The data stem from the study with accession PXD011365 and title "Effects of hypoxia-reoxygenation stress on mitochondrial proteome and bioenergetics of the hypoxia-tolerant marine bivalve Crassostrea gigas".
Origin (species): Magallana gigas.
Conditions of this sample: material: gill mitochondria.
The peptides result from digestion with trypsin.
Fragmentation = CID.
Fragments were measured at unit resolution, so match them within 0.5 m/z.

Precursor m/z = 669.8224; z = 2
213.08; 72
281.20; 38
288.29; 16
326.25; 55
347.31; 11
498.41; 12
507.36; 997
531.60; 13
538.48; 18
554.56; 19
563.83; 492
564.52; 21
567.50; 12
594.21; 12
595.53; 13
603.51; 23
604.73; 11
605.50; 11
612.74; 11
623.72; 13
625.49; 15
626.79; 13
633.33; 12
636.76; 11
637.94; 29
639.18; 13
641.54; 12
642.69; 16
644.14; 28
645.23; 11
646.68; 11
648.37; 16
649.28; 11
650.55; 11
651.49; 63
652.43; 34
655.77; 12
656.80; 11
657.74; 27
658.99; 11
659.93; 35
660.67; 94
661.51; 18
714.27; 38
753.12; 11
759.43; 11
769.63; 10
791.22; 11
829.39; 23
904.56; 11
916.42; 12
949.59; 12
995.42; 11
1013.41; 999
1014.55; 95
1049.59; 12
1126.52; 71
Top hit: LVIPSDM(ox)GYGDR
Certainty: 99%
Explained intensity: 78%
Observed mass: 1337.630 Da
Residues the ladder does not order: L1-V2, P4-D6, M7-R12
Fragment assignments:
213.08; 72 = b2+
281.20; 38 = ?
288.29; 16 = ?
326.25; 55 = b3+
347.31; 11 = ?
498.41; 12 = ?
507.36; 997 = y9++
531.60; 13 = ?
538.48; 18 = ?
554.56; 19 = ?
563.83; 492 = y10++
564.52; 21 = ?
567.50; 12 = ?
594.21; 12 = ?
595.53; 13 = ?
603.51; 23 = ?
604.73; 11 = ?
605.50; 11 = ?
612.74; 11 = ?
623.72; 13 = ?
625.49; 15 = ?
626.79; 13 = ?
633.33; 12 = ?
636.76; 11 = ?
637.94; 29 = ?
639.18; 13 = ?
641.54; 12 = ?
642.69; 16 = ?
644.14; 28 = ?
645.23; 11 = ?
646.68; 11 = ?
648.37; 16 = ?
649.28; 11 = ?
650.55; 11 = ?
651.49; 63 = ?
652.43; 34 = ?
655.77; 12 = ?
656.80; 11 = ?
657.74; 27 = ?
658.99; 11 = ?
659.93; 35 = ?
660.67; 94 = parent-H2O++
661.51; 18 = ?
714.27; 38 = y6+
753.12; 11 = ?
759.43; 11 = ?
769.63; 10 = ?
791.22; 11 = ?
829.39; 23 = ?
904.56; 11 = ?
916.42; 12 = ?
949.59; 12 = ?
995.42; 11 = ?
1013.41; 999 = y9+
1014.55; 95 = y9+ isotope
1049.59; 12 = ?
1126.52; 71 = y10+